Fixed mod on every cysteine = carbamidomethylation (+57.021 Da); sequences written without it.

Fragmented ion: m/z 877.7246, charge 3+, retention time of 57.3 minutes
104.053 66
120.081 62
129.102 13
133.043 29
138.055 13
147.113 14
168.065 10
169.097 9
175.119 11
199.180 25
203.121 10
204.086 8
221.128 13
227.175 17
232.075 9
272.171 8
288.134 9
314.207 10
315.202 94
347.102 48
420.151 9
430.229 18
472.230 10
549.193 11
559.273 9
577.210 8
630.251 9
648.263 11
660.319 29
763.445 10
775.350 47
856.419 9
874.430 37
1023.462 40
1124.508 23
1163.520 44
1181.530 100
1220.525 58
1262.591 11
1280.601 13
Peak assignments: 147.113 (y(1)), 315.202 (y(3)), 430.229 (y(4)), 559.273 (y(5)), 660.319 (y(6)), 1023.462 (y(9)), 1124.508 (y(10)), 1181.530 (y(11)), 1280.601 (y(12)), 227.175 (b(2)), 314.207 (b(3)), 874.430 (b(7)), 1220.525 (b(10)), 129.102 (y(1)-H2O), 1163.520 (y(11)-H2O), 1262.591 (y(12)-H2O), 856.419 (b(7)-H2O), 199.180 (a(2)), 169.097 (internal-PA), 232.075 (internal-CA), 347.102 (internal-CAD), 420.151 (internal-SNW(+31.99)), 549.193 (internal-SNW(+31.99)E), 104.053 (immonium M), 120.081 (immonium F), 133.043 (immonium C(cam))
Likeliest peptide: LLSNW(+31.99)EVCADMVGTFTDTEDPAK (85%)
Modified residues: dioxidation on W5; Formula: C112H171N27O42S2; Calculated mass: 2630.1516 Da; Share of listed intensity explained: 82%; Bonds covered: 13 of 22; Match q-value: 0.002; Precursor neutral mass: 2630.152 Da

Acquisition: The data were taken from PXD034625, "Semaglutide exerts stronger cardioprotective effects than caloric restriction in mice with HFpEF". Sample organism: Mus musculus. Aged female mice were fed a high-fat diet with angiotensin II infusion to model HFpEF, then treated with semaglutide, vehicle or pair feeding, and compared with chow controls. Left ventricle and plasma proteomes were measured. Conditions of this sample: material: blood plasma. The peptides result from digestion with trypsin. Fragmentation technique: HCD.